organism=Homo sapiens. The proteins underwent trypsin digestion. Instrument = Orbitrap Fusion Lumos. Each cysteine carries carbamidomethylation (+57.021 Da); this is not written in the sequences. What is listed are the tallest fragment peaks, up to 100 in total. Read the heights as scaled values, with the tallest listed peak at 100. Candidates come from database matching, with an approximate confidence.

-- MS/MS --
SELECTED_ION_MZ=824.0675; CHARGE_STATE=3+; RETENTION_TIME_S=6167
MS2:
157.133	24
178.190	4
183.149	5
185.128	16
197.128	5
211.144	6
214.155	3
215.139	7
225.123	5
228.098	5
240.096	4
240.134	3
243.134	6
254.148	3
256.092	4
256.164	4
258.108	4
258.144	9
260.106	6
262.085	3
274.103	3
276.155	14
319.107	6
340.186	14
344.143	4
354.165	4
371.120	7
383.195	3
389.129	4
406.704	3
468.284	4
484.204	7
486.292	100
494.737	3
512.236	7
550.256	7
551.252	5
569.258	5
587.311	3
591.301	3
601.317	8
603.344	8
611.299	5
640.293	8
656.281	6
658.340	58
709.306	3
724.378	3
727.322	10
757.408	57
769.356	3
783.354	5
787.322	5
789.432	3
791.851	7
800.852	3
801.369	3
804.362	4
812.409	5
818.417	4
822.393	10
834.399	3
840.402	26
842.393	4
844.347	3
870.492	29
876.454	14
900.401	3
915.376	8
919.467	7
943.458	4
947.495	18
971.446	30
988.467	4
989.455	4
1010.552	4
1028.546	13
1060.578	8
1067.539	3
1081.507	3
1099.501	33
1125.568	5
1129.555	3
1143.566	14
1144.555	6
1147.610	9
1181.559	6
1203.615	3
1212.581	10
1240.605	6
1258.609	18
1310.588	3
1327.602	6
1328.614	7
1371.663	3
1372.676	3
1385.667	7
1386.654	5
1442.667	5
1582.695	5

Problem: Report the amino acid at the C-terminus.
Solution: The residue is lysine (K).

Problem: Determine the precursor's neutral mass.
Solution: First m/z − 1.00728, then × 3: 2469.181 Da.

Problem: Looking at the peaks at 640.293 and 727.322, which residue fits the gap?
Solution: The observed gap, 87.029, agrees with the residue mass of serine (S), 87.032.

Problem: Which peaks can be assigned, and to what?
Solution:
y4: 486.292
y6: 658.340
y7: 757.408
b10: 1099.501
b9: 971.446
y8: 870.492
b8: 840.402
a2: 157.133
y12: 1258.609
b2: 185.128
y2: 276.155
int(PLE): 340.186
y10: 1028.546
b11: 1212.581
b8-18: 822.393
b7: 727.322
y2-18: 258.144
b6: 640.293
y5: 601.317
int(TL): 215.139
b15-18(2+): 791.851
b12 13C: 1328.614
b10(2+): 550.256
b12: 1327.602
int(LE): 243.134
int(PL): 211.144
y12-18: 1240.605
int(MQ): 260.106
int(ASC): 319.107
int(PL-28): 183.149
a8: 812.409
y11-18: 1125.568
b15-18: 1582.695
int(TL-18): 197.128
b13: 1442.667
int(LE-18): 225.123
int(DGT-18): 256.092
y4-18: 468.284
int(LDD): 344.143
b3: 256.164
int(DDGT): 389.129
y10-18: 1010.552
b15(2+): 800.852
b10-18: 1081.507
int(GDPL): 383.195
b12-17: 1310.588
b7-18: 709.306
int(DGT): 274.103

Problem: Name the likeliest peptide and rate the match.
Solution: ALASCHSLMQLDDGTLVGDPLEK
Est. probability: 99%

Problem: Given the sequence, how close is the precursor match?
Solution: Referenced to the computed m/z of 824.0699, the error is -2.9 ppm.

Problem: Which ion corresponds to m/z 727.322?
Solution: The ion at m/z 727.322 is b7, corresponding to the first 7 residues (ALASCHS), charge 1+.